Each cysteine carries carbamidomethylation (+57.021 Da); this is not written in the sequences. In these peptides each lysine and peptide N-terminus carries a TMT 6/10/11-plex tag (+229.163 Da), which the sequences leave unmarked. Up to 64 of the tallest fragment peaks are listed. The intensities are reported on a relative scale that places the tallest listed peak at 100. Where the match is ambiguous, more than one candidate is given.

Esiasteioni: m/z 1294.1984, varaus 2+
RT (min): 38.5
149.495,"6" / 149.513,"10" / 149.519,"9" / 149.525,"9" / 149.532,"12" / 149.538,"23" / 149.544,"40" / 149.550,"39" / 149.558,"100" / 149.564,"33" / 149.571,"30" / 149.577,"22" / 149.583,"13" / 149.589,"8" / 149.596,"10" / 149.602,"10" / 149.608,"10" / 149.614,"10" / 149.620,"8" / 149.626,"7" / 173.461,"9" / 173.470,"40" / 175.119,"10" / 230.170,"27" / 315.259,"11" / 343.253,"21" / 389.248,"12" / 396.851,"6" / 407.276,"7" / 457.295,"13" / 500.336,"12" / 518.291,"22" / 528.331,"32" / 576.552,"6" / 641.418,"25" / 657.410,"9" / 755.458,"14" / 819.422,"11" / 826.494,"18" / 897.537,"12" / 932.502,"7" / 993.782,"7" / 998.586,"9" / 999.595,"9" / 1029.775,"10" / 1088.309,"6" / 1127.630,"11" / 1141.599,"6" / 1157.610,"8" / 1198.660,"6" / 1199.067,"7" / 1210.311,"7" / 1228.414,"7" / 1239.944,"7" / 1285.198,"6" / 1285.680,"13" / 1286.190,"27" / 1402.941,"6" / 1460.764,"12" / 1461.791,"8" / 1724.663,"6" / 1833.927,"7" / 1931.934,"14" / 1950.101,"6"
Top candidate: INAINAATEAACLILSVDETIR (almost certain)
PTMs: only the fixed ones; Formula: C108[13C]4H192N29[15N]O37S; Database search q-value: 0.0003; Protein: T-complex protein 1 subunit eta (CTHT_0018870, G0S2X8); Protein positions: 524-545; Species: Chaetomium thermophilum
Annotated peaks: 175.119 is y(1) +R, 389.248 is y(3) +TI, 518.291 is y(4) +E, 819.422 is y(7) +SVD, 932.502 is y(8) +L, 1460.764 is y(13), 343.253 is b(1) +I, 457.295 is b(2) +N, 528.331 is b(3) +A, 641.418 is b(4) +I, 755.458 is b(5) +N, 826.494 is b(6) +A, 897.537 is b(7) +A, 998.586 is b(8) +T, 1127.630 is b(9) +E, 1198.660 is b(10) +A, 315.259 is a(1), 500.336 is a(3), 1285.198 is prec-H2O++, 1285.680 is prec-NH3++, 230.170 is whole tag, 999.595 is b(8) isotope, 1286.190 is prec-NH3++ isotope

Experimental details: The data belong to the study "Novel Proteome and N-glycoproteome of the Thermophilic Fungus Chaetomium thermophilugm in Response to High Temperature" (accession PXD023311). Material from Thermochaetoides thermophila was analysed. Enzyme used for proteolysis: trypsin. Instrument = Q Exactive Plus; fragmentation = HCD.